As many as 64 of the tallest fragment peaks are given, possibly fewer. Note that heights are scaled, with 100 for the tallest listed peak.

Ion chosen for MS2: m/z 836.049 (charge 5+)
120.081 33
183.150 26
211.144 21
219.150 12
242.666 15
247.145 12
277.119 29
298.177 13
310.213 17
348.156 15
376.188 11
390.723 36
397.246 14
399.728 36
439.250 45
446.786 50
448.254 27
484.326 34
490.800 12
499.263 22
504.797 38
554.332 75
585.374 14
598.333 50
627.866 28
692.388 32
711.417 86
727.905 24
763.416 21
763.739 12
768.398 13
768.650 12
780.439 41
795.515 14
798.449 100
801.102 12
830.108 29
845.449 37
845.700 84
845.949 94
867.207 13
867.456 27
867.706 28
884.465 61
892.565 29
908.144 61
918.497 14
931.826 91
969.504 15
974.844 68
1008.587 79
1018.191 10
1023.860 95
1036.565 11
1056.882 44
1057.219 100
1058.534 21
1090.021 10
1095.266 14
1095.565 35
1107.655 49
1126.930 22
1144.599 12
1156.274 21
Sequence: RVQDVISPIVFEAAYSLSEHVTGEEERELPPLTPVLR [very high, 99%]
Chemical formula: C187H299N49O59
Theoretical neutral mass: 4175.1903 Da
Backbone bonds with an ion: 20 of 36
Source protein: Integrin alpha-9 (ITGA9, Q13797)
Residues: 565-601
Species: Homo sapiens
Residues the ladder does not order: R1-D4, S18-E19, H20-V21, T22-L29, P31-L32, P34-R37
Labelled peaks: [(120.081, "immonium F"), (183.150, "internal-PI-CO"), (211.144, "internal-PI"), (219.150, "internal-VF-CO"), (242.666, "y4++"), (247.145, "internal-VF"), (277.119, "internal-FE"), (298.177, "internal-ISP"), (310.213, "internal-PIV"), (348.156, "internal-FEA"), (376.188, "internal-VFE"), (390.723, "b7-H2O++"), (397.246, "internal-VISP"), (399.728, "b7++"), (439.250, "b8-H2O++"), (446.786, "y8++"), (448.254, "b8++"), (484.326, "y4"), (499.263, "b4"), (504.797, "b9++"), (554.332, "b10++"), (585.374, "y5"), (598.333, "b5"), (627.866, "b11++"), (692.388, "b12++"), (711.417, "b6"), (727.905, "b13++"), (780.439, "b7-H2O"), (795.515, "y7"), (798.449, "b7"), (801.102, "y21+++"), (830.108, "y22+++"), (884.465, "y23+++"), (892.565, "y8"), (908.144, "y24+++"), (918.497, "y16++"), (931.826, "y25+++"), (974.844, "y26+++"), (1008.587, "b9"), (1023.860, "y27+++"), (1036.565, "y18++"), (1056.882, "y28+++"), (1057.219, "y28+++ M+1"), (1095.565, "b29+++"), (1107.655, "b10"), (1126.930, "y30+++"), (1144.599, "y20++")]

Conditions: Organism of origin: Homo sapiens. Digestion of the proteins employed trypsin. The experiment used HCD for fragmentation.